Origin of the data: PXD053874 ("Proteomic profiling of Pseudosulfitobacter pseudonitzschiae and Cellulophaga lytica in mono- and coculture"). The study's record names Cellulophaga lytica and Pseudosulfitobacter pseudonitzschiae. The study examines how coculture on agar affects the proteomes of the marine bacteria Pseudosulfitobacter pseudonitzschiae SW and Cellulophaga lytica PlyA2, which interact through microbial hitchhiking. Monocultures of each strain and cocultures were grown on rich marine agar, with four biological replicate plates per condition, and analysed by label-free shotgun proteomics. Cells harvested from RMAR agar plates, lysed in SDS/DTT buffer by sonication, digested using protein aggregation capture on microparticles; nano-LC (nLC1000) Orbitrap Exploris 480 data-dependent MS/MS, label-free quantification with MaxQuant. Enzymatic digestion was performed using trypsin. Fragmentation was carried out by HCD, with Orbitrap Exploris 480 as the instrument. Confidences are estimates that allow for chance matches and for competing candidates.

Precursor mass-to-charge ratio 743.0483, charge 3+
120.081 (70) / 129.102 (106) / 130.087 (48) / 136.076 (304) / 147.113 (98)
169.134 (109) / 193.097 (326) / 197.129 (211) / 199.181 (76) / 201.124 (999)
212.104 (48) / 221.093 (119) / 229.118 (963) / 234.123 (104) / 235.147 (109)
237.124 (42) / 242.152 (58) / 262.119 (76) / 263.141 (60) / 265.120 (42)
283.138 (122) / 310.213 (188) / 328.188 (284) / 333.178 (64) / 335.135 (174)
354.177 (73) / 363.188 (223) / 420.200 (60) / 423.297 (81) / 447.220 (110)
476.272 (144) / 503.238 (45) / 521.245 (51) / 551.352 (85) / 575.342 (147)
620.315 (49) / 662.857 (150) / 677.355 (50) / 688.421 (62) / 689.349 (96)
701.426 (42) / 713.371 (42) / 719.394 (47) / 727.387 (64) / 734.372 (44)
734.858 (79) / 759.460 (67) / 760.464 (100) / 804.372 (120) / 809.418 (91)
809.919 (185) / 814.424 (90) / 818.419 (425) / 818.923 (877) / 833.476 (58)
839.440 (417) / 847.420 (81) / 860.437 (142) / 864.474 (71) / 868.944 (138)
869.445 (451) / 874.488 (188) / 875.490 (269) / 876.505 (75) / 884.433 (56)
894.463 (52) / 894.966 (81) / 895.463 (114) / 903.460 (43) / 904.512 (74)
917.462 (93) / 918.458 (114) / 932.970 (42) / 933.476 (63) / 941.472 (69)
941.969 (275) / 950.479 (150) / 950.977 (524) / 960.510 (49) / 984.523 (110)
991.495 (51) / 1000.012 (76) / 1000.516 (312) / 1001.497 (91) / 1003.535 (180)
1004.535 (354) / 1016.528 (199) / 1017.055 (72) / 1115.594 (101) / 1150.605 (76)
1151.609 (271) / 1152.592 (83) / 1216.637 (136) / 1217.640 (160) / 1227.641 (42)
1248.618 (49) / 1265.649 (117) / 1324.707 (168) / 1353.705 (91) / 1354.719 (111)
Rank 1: DLVYTPNAHTVVIDLENGEK
Probability: 0.99
Mods: none
Elemental formula: C98H155N25O34
Monoisotopic mass: 2226.1168 Da
Precursor mass error: +2.8 ppm
Share of listed intensity explained: 38%
Backbone bonds with an ion: 14 of 19
Taxon: Cellulophaga lytica
Stretches of unproven order: D1-L2, N7-A8, D14-E16, G18-E19
Peak annotations: 201.124 [a2]; 229.118 [b2]; 818.419 [y15^2]; 136.076 [imm(Y)]; 328.188 [b3]; 941.969 [y17-NH3^2]; 1016.528 [y9]; 1217.640 [y11 iso1]; 950.479 [y17^2]; 860.437 [y16-NH3^2]; 868.944 [y16^2]; 1216.637 [y11]; 804.372 [y7]; 1354.719 [y12 iso1]; 447.220 [y4]; 129.102 [y1-H2O]; 1115.594 [y10]; 147.113 [y1]; 689.349 [b6]; 917.462 [y8]; 809.418 [y15-H2O^2]; 1353.705 [y12]; 1000.012 [y18^2]; 941.472 [y17-H2O^2]; 333.178 [y3]; 420.200 [internal-PNAH]; 991.495 [y18-NH3^2]; 521.245 [internal-PNAHT]; 677.355 [y12^2]; 620.315 [internal-PNAHTV]; 130.087 [y1-NH3]
Another precursor seems to contribute: GYNFEDAIVISEK, 2+, precursor 742.87. Ions: 221.093 [b2]; 335.135 [b3]; 363.188 [y3]; 476.272 [y4]; 575.342 [y5]; 688.421 [y6]; 759.460 [y7]; 874.488 [y8]; 1003.535 [y9]; 1150.605 [y10]